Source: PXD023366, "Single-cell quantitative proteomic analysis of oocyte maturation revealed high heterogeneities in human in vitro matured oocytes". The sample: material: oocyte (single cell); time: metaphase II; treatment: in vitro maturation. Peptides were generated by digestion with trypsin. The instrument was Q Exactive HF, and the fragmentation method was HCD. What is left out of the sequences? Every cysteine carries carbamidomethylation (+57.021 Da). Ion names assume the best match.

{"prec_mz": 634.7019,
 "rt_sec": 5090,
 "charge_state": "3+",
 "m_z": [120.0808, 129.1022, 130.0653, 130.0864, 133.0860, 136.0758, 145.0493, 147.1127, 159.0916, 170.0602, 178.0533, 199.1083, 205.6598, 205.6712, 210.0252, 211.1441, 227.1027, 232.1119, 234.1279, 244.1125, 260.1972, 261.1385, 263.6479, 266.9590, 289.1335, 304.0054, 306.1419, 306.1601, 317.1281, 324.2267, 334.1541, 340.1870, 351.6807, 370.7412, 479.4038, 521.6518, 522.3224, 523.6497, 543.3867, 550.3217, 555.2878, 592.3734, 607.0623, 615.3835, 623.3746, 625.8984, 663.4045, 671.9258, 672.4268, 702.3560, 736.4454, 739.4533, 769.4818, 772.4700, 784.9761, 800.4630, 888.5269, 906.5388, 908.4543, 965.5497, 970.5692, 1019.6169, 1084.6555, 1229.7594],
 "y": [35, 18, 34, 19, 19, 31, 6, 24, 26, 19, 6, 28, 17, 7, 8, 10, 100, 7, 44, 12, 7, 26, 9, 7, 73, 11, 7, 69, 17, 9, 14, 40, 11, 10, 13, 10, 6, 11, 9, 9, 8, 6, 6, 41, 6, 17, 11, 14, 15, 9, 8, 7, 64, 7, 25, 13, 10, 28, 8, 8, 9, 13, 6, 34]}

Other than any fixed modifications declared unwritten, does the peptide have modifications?
The answer is no.

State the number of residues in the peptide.
16 residues.

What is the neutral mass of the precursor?
Using (m/z − 1.00728) × 3, the mass is 1901.084 Da.

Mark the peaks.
{"306.1601": "a(2)", "769.4818": "y(7)", "615.3835": "y(11)^2+", "340.1870": "internal PEL", "120.0808": "F immonium", "1229.7594": "y(11)", "906.5388": "y(8)", "159.0916": "W immonium", "784.9761": "y(14)^2+", "147.1127": "y(1)", "130.0864": "y(1)-NH3", "129.1022": "y(1)-H2O", "672.4268": "y(6)", "334.1541": "b(2)", "671.9258": "y(12)^2+", "1019.6169": "y(9)", "523.6497": "y(14)^3+", "663.4045": "internal PELPLL", "888.5269": "y(8)-H2O", "543.3867": "y(5)", "324.2267": "internal LPL", "550.3217": "internal PELPL", "736.4454": "y(13)^2+", "260.1972": "y(2)", "623.3746": "internal PEIGLL"}

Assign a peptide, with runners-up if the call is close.
WFPELPLLHPEIGLLK
Confidence in the match: almost certain